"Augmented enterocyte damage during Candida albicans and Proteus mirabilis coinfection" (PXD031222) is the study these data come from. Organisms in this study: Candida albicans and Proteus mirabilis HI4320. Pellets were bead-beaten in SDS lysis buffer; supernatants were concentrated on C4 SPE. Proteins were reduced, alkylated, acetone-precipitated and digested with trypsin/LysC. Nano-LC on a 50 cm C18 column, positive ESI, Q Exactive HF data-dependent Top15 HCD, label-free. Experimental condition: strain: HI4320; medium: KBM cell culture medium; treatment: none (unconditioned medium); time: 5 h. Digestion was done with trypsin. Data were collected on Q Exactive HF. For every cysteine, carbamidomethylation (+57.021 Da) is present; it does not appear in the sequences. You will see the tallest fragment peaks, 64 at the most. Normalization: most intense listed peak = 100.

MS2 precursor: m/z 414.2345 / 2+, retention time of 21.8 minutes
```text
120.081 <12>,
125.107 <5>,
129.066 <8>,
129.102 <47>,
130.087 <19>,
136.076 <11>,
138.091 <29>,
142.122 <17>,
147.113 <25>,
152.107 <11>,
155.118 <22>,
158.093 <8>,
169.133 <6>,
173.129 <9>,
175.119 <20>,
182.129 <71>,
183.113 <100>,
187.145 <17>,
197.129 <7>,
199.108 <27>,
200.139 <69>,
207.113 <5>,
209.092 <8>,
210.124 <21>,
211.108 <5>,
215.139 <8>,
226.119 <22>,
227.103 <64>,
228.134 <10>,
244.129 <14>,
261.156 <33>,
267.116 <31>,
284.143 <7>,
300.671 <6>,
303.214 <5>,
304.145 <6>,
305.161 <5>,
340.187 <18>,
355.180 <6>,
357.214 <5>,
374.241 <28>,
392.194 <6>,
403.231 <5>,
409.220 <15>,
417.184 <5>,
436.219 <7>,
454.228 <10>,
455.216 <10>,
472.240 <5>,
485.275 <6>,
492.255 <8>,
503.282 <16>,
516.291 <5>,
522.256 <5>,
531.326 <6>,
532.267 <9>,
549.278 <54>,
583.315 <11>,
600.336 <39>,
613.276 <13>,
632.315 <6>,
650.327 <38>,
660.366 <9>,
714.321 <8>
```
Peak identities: 200.14 a2; 129.10 y1-H2O; 600.34 y5; 261.16 y2; 374.24 y3; 147.11 y1; 210.12 b2-H2O; 130.09 y1-NH3; 340.19 int(PEL); 503.28 y4; 244.13 y2-NH3; 583.32 y5-NH3; 454.23 b4; 228.13 b2; 436.22 b4-H2O; 485.28 y4-H2O; 300.67 y5++; 211.11 b2-NH3; 357.21 y3-NH3
Potential peptides:
1. QVPELNK (prob. 0.99)
Chemical formula: C36H62N10O12 | Calculated monoisotopic mass: 826.4549 Da | Precursor mass error: -0.5 ppm | Taxon: Proteus mirabilis | Measured neutral mass: 826.454 Da | Order not shown by the fragments: Q1-V2